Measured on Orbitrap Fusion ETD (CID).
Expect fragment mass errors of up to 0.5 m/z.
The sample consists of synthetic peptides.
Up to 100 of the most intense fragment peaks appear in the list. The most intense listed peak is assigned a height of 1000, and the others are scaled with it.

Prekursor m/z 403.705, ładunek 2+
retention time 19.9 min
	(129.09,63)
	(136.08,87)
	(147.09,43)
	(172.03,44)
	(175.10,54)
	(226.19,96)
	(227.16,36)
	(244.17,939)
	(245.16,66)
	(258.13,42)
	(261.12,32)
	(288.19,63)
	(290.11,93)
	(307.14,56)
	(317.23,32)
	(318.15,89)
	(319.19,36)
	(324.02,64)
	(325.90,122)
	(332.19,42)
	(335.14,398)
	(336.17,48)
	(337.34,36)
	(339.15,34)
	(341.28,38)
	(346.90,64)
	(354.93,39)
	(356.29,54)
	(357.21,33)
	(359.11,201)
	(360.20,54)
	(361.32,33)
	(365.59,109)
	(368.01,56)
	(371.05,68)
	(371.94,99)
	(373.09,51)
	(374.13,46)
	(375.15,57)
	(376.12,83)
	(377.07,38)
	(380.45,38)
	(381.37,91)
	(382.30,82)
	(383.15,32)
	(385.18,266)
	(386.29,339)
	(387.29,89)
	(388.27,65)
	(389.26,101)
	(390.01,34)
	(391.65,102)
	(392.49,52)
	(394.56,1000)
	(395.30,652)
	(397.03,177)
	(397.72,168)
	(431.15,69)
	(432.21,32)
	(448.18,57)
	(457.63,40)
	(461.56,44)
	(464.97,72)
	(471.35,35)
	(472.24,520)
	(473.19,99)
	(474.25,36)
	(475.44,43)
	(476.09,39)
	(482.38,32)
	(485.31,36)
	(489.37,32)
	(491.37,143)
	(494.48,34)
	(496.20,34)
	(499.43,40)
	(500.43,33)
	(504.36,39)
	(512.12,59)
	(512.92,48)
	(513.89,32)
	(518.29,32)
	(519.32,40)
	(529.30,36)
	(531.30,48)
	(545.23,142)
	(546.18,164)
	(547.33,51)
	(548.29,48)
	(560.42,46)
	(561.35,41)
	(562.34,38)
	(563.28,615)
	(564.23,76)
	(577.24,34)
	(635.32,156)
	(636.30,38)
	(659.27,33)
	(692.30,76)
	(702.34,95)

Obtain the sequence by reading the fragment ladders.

Neutral precursor mass: 805.395 Da, from m/z 403.705 at charge 2+.

The y series goes from the C-terminus, and its starting value is water plus a proton (19.018):
y1 147.09: +128.07 = K/Q
y2 244.17: +97.08 = P
y3 359.11: +114.94 = D
y4 472.24: +113.13 = L/I
y5 635.32: +163.08 = Y
From the end of the y ladder to the whole peptide (MH+): 171.08 = a gap, perhaps G + N

b series, reading in from the N-terminus, initial value a proton (1.007):
b2 172.03: +171.02 = a gap, perhaps G + N
b3 335.14: +163.11 = Y
b4 448.18: +113.04 = L/I
b5 563.28: +115.10 = D
Remaining mass between the last b ion and MH+ - H2O: 225.11 = a gap, perhaps K/Q + P

That gives <171.02>YLDP(K/Q); these steps do not settle the rest. L = Leu or Ile.

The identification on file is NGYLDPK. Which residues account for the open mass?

NG accounts for the 171.02 gap (calc. 171.064).
Total: 805.397 Da calculated, 805.395 Da from the precursor.

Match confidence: confident, 99%
Interpreted peaks: y1 147.09, y2 244.17, y3 359.11, y4 472.24, y5 635.32, b2 172.03, b3 335.14, b4 448.18, b5 563.28, y1-H2O 129.09, y2-H2O 226.19, b4-NH3 431.15, b5-H2O 545.23, b5-NH3 546.18, a3 307.14, b3-NH3 or y5++ 318.15, parent-H2O++ 394.56, Imm-Y 136.08, y3 13C 360.20, y4 13C 473.19, b5-NH3 13C 547.33, b5 13C 564.23, y5 13C 636.30